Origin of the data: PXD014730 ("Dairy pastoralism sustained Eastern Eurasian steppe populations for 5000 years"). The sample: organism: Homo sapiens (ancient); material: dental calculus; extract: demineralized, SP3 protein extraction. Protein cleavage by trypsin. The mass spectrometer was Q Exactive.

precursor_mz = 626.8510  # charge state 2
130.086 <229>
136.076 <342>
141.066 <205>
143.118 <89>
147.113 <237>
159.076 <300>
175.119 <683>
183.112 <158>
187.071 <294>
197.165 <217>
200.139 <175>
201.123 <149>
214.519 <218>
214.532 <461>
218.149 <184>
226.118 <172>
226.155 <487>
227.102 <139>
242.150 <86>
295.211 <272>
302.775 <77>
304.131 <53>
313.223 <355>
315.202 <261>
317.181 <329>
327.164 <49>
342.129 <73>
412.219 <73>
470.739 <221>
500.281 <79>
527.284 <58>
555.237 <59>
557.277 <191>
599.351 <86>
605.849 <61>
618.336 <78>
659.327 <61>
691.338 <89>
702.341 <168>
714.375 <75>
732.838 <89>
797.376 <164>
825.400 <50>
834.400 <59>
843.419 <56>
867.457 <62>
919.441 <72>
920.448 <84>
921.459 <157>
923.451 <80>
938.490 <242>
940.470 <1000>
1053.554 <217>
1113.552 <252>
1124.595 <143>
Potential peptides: {"KALPEDVNAPKA": "99%"}
Precursor mass error: +4.1 ppm
Matched intensity: 48%
Cleavages seen: 10 of 11
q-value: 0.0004
Assigned peaks:
183.112  b2-NH3+
200.139  b2+
201.123  y2-NH3+
218.149  y2+
226.155  int PK
227.102  int PE
295.211  b3-H2O+
313.223  b3+
315.202  y3+
342.129  int PED
470.739  y9++
500.281  y5+
527.284  y10++
555.237  int PEDVN
599.351  y6+
618.336  precursor-NH3++
714.375  y7+
825.400  y8-H2O+
843.419  y8+
867.457  b8+
921.459  b9-NH3+
923.451  y9-NH3+
938.490  b9+
940.470  y9+
1053.554  y10+
1124.595  y11+